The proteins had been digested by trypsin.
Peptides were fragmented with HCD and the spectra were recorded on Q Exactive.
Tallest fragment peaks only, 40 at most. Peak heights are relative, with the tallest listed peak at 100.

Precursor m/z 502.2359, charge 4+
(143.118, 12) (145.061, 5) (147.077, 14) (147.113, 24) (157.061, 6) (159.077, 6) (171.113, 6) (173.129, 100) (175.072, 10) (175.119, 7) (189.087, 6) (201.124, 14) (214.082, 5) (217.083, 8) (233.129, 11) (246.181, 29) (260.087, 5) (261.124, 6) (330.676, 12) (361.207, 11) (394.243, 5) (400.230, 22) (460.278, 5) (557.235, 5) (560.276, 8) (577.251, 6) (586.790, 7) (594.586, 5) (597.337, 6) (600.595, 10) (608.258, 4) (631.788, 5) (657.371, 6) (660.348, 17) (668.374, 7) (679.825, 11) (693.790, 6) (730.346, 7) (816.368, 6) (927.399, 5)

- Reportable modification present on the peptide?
  Yes: carbamidomethylation on C10.

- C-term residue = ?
  K, that is, lysine.

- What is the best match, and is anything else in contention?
  SLSSGDTGEC[Carbamidomethyl]TDKAHVDVK
ID confidence: near certain, 99%

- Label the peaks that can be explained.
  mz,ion
147.113,y1
246.181,y2
361.207,y3
460.278,y4
597.337,y5
668.374,y6
586.790,y10++
679.825,y12++
730.346,y13++
816.368,y15++
201.124,b2
173.129,a2
145.061,internal SG
147.077,internal SS-CO
157.061,internal SS-H2O
159.077,internal TG
175.072,internal SS
189.087,internal DT-CO
217.083,internal DT
260.087,internal SGD

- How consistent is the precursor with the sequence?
  Theoretical m/z = 502.2337, thus error = +4.3 ppm.

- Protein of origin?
  Kininogen-2 (KNG2, P01045), residues 219 to 237 (shared; other genes: 1).

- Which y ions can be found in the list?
  y1, y2, y3, y4, y5, y6, y10, y12, y13 and y15.

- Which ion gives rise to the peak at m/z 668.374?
  mz=668.374; ion=y6; description=the last 6 residues (AHVDVK), charge 1+